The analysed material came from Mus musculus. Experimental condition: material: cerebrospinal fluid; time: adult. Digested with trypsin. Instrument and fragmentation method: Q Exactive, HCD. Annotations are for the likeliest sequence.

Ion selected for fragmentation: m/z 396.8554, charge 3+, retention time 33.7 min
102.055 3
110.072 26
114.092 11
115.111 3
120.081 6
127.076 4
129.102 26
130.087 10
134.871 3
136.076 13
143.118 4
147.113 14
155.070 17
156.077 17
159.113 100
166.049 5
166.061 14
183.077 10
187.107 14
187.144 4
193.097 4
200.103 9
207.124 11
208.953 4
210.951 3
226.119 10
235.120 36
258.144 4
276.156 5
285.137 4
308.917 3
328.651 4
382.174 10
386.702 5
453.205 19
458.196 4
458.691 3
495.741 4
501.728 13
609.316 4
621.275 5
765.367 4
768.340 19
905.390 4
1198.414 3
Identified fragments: y(1) (147.113); y(2) (276.156); y(5) (621.275); y(6) (768.340); y(7) (905.390); y(7)++ (453.205); y(8)++ (501.728); b(2) (187.107); y(1)-H2O (129.102); y(1)-NH3 (130.087); y(2)-H2O (258.144); a(2) (159.113); internal-PH-CO (207.124); internal-PH (235.120); internal-HF (285.137); imm E (102.055); imm H (110.072); imm F (120.081)
Leading candidate: SVPHFSEEEK
Posterior probability: 0.99
Mods: none
Monoisotopic mass: 1187.5459 Da
Matched intensity: 64%
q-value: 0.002
Protein's organism: Mus musculus
Measured neutral mass: 1187.544 Da